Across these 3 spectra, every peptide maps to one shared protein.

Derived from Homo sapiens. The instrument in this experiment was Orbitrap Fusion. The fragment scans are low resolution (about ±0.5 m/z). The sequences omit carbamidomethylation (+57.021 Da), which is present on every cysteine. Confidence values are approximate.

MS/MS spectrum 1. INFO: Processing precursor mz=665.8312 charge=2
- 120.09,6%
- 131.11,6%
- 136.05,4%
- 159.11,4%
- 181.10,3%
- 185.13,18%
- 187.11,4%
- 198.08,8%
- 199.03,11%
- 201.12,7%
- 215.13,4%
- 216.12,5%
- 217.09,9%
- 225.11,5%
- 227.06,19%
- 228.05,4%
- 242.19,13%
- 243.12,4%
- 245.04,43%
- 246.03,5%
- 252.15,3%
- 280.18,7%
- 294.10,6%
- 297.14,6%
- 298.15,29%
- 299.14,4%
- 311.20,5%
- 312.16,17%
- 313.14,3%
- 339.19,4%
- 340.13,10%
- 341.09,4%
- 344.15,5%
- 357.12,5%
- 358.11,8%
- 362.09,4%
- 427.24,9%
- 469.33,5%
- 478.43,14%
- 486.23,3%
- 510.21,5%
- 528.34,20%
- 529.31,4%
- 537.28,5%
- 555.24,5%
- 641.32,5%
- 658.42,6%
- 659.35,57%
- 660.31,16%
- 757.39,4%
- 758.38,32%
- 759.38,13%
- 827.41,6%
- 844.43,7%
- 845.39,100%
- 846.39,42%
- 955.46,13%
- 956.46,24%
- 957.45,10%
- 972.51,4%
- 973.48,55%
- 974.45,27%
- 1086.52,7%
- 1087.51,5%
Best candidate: EDIQSVMTEIR[Label:13C(6)15N(4)] - high, 99%
Fragment matches: 185.13 y(1) | 298.15 y(2) | 427.24 y(3) | 528.34 y(4) | 659.35 y(5) | 758.38 y(6) | 845.39 y(7) | 973.48 y(8) | 1086.52 y(9) | 245.04 b(2) | 358.11 b(3) | 486.23 b(4) | 280.18 y(2)-H2O | 510.21 y(4)-H2O | 641.32 y(5)-H2O | 827.41 y(7)-H2O | 955.46 y(8)-H2O | 956.46 y(8)-NH3 | 478.43 y(8)-H2O++ | 227.06 b(2)-H2O | 340.13 b(3)-H2O | 555.24 b(5)-H2O | 217.09 a(2) | 529.31 y(4) iso1 | 660.31 y(5) iso1 | 759.38 y(6) iso1 | 846.39 y(7) iso1 | 957.45 y(8)-NH3 iso1 | 974.45 y(8) iso1 | 1087.51 y(9) iso1

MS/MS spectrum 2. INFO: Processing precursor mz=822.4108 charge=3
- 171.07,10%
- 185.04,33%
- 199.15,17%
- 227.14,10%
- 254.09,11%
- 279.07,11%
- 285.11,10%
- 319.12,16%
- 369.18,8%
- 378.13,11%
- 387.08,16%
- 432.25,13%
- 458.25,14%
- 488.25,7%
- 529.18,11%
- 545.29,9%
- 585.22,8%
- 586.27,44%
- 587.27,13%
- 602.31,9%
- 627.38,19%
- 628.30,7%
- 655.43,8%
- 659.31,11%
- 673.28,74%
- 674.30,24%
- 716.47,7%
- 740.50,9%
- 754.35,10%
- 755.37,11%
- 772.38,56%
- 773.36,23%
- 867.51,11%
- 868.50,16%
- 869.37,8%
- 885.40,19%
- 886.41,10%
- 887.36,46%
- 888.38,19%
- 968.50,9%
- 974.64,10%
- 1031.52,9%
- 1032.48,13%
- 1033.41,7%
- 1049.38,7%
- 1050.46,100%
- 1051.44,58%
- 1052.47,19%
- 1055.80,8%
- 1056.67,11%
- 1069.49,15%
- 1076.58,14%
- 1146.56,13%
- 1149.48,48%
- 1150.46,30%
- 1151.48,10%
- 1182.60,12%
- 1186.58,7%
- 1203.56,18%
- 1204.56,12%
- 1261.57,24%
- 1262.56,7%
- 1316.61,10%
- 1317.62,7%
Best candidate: VASTENGIIFGNIVYDVSGAASDR[Label:13C(6)15N(4)] - high, 99%
Fragment matches: 185.04 y(1) | 387.08 y(3) | 458.25 y(4) | 529.18 y(5) | 586.27 y(6) | 673.28 y(7) | 887.36 y(9) | 1050.46 y(10) | 1149.48 y(11) | 171.07 b(2) | 488.25 b(5) | 659.31 b(7) | 885.40 b(9) | 1032.48 b(10) | 1203.56 b(12) | 1316.61 b(13) | 369.18 y(3)-H2O | 585.22 b(6)-NH3 | 867.51 b(9)-H2O | 868.50 b(9)-NH3 | 1186.58 b(12)-NH3 | 602.31 b(6) or b(12)++ | 754.35 b(8)-H2O or y(8)-H2O | 755.37 b(8)-NH3 or y(8)-NH3 | 772.38 y(8) or b(8) | 587.27 y(6) iso1 | 674.30 y(7) iso1 | 886.41 b(9) iso1 | 888.38 y(9) iso1 | 1051.44 y(10) iso1 | 1150.46 y(11) iso1 | 1204.56 b(12) iso1 | 1317.62 b(13) iso1

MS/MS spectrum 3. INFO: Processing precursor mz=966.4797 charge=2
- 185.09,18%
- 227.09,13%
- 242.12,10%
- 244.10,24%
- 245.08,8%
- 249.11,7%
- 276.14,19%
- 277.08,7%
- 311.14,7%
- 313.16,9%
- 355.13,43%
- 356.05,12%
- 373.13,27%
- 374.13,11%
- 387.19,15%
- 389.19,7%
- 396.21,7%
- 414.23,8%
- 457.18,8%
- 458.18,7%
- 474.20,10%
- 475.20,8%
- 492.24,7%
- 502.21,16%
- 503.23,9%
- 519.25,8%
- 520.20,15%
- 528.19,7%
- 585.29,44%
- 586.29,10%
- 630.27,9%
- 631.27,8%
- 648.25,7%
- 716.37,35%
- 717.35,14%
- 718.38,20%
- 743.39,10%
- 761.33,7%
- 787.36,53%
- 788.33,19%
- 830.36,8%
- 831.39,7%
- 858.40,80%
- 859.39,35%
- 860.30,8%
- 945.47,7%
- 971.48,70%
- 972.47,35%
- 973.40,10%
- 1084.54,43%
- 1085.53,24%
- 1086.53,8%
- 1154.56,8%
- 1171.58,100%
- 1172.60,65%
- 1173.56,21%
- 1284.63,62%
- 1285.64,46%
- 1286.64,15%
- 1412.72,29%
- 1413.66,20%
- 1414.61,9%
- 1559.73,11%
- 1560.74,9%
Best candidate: EDQFQLSLLAAMGNTQR[Label:13C(6)15N(4)] - high, 99%
Fragment matches: 185.09 y(1) | 313.16 y(2) | 414.23 y(3) | 528.19 y(4) | 585.29 y(5) | 716.37 y(6) | 787.36 y(7) | 858.40 y(8) | 971.48 y(9) | 1084.54 y(10) | 1171.58 y(11) | 1284.63 y(12) | 1412.72 y(13) | 1559.73 y(14) | 245.08 b(2) | 373.13 b(3) | 520.20 b(4) | 648.25 b(5) | 761.33 b(6) | 396.21 y(3)-H2O | 1154.56 y(11)-NH3 | 227.09 b(2)-H2O | 355.13 b(3)-H2O | 502.21 b(4)-H2O | 630.27 b(5)-H2O | 743.39 b(6)-H2O | 830.36 b(7)-H2O | 492.24 a(4) | 586.29 y(5) iso1 | 717.35 y(6) iso1 | 788.33 y(7) iso1 | 859.39 y(8) iso1 | 972.47 y(9) iso1 | 1085.53 y(10) iso1 | 1172.60 y(11) iso1 | 1285.64 y(12) iso1 | 1413.66 y(13) iso1 | 1560.74 y(14) iso1

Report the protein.
Coatomer subunit beta (COPB1, P53618).

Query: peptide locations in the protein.
EDIQSVMTEIR (470-480), EDQFQLSLLAAMGNTQR (686-702), VASTENGIIFGNIVYDVSGAASDR (791-814).

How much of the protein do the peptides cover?
5% of the sequence (52 out of 953 residues).